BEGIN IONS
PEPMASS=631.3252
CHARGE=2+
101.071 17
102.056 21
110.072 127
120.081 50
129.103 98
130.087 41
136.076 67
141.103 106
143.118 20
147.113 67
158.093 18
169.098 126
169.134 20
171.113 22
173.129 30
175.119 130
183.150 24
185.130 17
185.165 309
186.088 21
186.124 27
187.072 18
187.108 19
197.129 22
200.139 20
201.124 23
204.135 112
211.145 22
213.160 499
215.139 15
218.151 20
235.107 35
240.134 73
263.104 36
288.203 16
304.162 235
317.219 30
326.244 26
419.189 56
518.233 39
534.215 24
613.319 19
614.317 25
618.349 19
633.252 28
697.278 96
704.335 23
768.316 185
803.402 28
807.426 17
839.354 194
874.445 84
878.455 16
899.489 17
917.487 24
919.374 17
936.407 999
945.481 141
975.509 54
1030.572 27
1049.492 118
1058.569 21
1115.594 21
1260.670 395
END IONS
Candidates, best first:
1. VLLPAAYDDER (high)
Calculated monoisotopic mass: 1260.6350 Da | Mass error: +0.7 ppm | Explained intensity: 65% | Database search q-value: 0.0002 | Protein match: DNA-directed DNA polymerase (dnaX2, A0ABY3Z2K4)
What each peak is: {"y1 +R": 175.119, "y2 +E": 304.162, "y3 +D": 419.189, "y4 +D": 534.215, "y5 +Y": 697.278, "y6 +A": 768.316, "y7 +A": 839.354, "y8 +P": 936.407, "y9 +L": 1049.492, "b2 +VL": 213.160, "b3 +L": 326.244, "y1-NH3": 158.093, "y8-NH3": 919.374, "a2": 185.165, "int. PA-CO": 141.103, "int. PA": 169.098, "int. LP-CO": 183.150, "int. LP": 211.145, "int. AY": 235.107, "int. PAA": 240.134, "int. PAAYDD": 633.252, "E immonium": 102.056, "Y immonium": 136.076}

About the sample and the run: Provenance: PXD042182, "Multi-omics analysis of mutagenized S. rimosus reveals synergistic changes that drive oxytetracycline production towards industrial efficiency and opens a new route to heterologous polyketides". The sample originates from Streptomyces rimosus subsp. rimosus. Recorded for this sample: material: cells. Proteins were cut into peptides with trypsin. Source instrument: Q Exactive HF. Peaks come from MaxQuant's processed lists, in which most multiply charged fragments are given as 1+.